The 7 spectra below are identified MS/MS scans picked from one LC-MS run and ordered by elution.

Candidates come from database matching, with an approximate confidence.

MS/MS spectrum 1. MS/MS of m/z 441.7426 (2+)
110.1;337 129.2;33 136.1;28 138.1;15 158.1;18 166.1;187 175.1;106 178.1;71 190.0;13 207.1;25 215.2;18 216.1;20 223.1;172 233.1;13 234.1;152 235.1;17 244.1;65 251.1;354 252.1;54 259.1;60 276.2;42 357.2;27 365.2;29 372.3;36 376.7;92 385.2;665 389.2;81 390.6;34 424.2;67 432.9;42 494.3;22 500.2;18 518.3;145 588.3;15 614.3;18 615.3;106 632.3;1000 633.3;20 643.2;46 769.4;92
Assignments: 175.1: y1; 276.2: y2; 389.2: y3; 518.3: y4; 632.3: y5; 769.4: y6; 385.2: y6^2; 251.1: b2; 365.2: b3; 494.3: b4; 259.1: y2-17; 372.3: y3-17; 615.3: y5-17; 233.1: b2-18; 234.1: b2-17; 223.1: a2; 376.7: y6-18^2 or y6-17^2; 432.9: prec-18^2; 110.1: H immonium; 633.3: y5+i
Top candidate: LHNEITR
Confidence: 0.99
Lower-ranked matches: nothing close
PTMs: none
Molecular formula: C37H63N13O12

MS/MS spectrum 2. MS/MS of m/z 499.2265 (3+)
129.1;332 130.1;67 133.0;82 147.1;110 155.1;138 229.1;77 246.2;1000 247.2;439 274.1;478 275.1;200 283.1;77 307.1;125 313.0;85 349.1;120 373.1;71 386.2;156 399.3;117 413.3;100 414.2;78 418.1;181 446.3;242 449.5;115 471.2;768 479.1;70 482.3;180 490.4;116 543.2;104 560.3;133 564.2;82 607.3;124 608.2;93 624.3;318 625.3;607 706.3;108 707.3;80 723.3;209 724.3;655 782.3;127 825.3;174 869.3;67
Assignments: 147.1: y1; 307.1: y2; 564.2: y4; 724.3: y5; 825.3: y6; 413.3: y6^2; 349.1: b3; 446.3: b4; 543.2: b5; 129.1: y1-18; 706.3: y5-18; 274.1: b2-18; 418.1: y3-17 or a4
Top candidate: KYGPPQTC[Carbamidomethyl]EQC[Carbamidomethyl]K
Confidence: 0.99
Lower-ranked matches: nothing close
PTMs: carbamidomethylation on C8 and carbamidomethylation on C11
Molecular formula: C62H98N18O21S2

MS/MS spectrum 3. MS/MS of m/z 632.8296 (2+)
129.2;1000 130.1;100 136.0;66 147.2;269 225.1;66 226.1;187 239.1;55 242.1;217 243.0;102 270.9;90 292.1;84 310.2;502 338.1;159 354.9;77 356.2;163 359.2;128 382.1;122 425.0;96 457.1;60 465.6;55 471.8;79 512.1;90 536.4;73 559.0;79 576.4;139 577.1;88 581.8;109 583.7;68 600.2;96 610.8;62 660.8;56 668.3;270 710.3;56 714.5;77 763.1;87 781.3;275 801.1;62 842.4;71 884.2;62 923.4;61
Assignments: 147.2: y1; 310.2: y2; 668.3: y5; 781.3: y6; 512.1: y8^2; 576.4: y9^2; 242.1: b2; 356.2: b3; 129.2: y1-18; 292.1: y2-18; 225.1: b2-17; 338.1: b3-18; 136.0: Y immonium
Top candidate: LKNQLNEDYK
Confidence: 0.99
Lower-ranked matches: nothing close
PTMs: none
Molecular formula: C55H89N15O19

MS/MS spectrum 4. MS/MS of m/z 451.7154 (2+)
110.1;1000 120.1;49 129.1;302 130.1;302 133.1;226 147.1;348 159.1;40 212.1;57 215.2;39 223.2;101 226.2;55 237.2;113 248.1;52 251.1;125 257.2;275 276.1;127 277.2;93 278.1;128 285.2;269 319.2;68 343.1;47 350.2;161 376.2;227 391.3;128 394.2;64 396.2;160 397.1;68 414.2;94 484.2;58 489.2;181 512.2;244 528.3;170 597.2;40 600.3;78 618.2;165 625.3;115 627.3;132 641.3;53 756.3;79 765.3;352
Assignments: 147.1: y1; 278.1: y2; 391.3: y3; 528.3: y4; 627.3: y5; 394.2: y6^2; 276.1: b2; 512.2: b4; 625.3: b5; 756.3: b6; 129.1: y1-18; 248.1: a2; 484.2: a4; 597.2: a5; 110.1: H immonium
Top candidate: DC[Carbamidomethyl]VHIMK
Confidence: 0.99
Lower-ranked matches: nothing close
PTMs: carbamidomethylation on C2
Molecular formula: C37H63N11O11S2

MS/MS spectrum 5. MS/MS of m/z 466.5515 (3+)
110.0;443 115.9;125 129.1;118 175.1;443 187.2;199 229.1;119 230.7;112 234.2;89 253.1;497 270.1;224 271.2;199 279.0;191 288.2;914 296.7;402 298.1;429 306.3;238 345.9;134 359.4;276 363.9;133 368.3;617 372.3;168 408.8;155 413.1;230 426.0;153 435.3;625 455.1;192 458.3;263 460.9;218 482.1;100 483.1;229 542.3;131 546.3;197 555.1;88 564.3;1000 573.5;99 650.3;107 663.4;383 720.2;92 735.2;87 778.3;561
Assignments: 175.1: y1; 288.2: y2; 435.3: y3; 564.3: y4; 663.4: y5; 778.3: y6; 458.3: y7^2; 298.1: b2; 426.0: b3; 483.1: b4; 735.2: b6; 368.3: b6^2; 482.1: b8^2; 546.3: y4-18; 270.1: a2 or y2-18; 408.8: b7-18^2 or b10^3; 460.9: prec-18^3; 110.0: H immonium
Top candidate: C[Carbamidomethyl]HQGHDVEFIR
Confidence: 0.99
Lower-ranked matches: nothing close
PTMs: carbamidomethylation on C1
Molecular formula: C59H88N20O18S

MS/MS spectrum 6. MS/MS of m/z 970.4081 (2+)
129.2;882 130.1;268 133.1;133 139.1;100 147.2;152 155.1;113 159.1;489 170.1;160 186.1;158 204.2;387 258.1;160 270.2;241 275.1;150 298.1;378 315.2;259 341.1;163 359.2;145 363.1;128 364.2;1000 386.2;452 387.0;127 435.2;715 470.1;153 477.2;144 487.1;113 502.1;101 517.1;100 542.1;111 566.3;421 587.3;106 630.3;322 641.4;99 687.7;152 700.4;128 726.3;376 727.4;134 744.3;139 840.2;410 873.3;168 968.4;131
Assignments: 147.2: y1; 204.2: y2; 364.2: y3; 435.2: y4; 566.3: y5; 726.3: y6; 840.2: y7; 968.4: y8; 315.2: b2; 386.2: b3; 630.3: b5; 744.3: b6; 873.3: b7; 129.2: y1-18; 186.1: y2-18; 298.1: b2-17; 159.1: W immonium; 387.0: b3+i
Top candidate: KWAEDNEVQNC[Carbamidomethyl]MAC[Carbamidomethyl]GK
Confidence: 0.99
Lower-ranked matches: nothing close
PTMs: carbamidomethylation on C11 and carbamidomethylation on C14
Molecular formula: C78H122N24O28S3

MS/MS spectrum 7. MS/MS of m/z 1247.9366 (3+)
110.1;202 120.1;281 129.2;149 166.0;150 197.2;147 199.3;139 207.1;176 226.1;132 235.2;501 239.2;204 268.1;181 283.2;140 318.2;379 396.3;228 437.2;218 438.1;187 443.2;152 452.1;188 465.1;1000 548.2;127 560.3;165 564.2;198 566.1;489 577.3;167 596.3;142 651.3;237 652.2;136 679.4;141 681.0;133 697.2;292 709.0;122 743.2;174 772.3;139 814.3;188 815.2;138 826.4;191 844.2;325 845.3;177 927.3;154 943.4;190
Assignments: 318.2: y3; 465.1: y4; 564.2: y5; 651.3: y6; 927.3: y8; 437.2: b4; 566.1: b5; 697.2: b6; 844.2: b7; 943.4: b8; 548.2: b5-18; 110.1: H immonium; 120.1: F immonium; 845.3: b7+i
Top candidate: TPTHEMFVGFTPSPVAQPHPSAGLNVDFESVFGNK
Confidence: 0.90
Lower-ranked matches: nothing close
PTMs: none
Molecular formula: C170H249N43O51S

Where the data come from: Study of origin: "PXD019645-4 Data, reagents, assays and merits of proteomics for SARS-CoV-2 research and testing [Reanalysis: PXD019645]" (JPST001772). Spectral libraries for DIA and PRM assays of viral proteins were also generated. Cell lysates digested, fractionated, analysed by LC-MS/MS on an Orbitrap Fusion Lumos. The peptides come from proteins digested with trypsin. The mass spectrometer was Orbitrap Fusion Lumos. Fragment m/z values are accurate only to about 0.5.